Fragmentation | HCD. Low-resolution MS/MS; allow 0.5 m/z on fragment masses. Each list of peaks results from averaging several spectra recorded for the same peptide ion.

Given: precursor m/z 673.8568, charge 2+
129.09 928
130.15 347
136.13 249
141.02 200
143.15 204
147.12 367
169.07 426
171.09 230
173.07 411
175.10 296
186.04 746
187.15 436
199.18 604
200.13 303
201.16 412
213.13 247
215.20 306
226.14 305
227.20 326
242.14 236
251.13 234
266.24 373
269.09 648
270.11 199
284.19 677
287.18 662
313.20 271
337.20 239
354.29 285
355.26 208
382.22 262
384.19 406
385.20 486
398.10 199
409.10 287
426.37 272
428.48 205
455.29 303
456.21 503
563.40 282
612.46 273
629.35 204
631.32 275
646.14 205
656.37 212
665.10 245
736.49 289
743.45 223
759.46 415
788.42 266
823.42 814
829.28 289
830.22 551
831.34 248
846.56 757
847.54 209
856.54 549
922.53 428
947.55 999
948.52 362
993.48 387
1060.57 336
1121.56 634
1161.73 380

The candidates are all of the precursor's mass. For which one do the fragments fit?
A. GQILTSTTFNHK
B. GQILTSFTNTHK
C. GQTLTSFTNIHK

C; GQTLTSFTNIHK. The b and y ions that match come to 6 for A, 5 for B and 10 for C.

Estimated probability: 0.99
Fragment assignments: y1 147.12; y2 284.19; y5 612.46; y6 759.46; y7 846.56; y8 947.55; y9 1060.57; y10 1161.73; b2 186.04; b3 287.18; y1-H2O 129.09; y2-H2O 266.24; b2-NH3 169.07; b3-H2O 269.09; b4-H2O 382.22; parent-H2O^2+ 665.10; y7 isotope 847.54; y8 isotope 948.52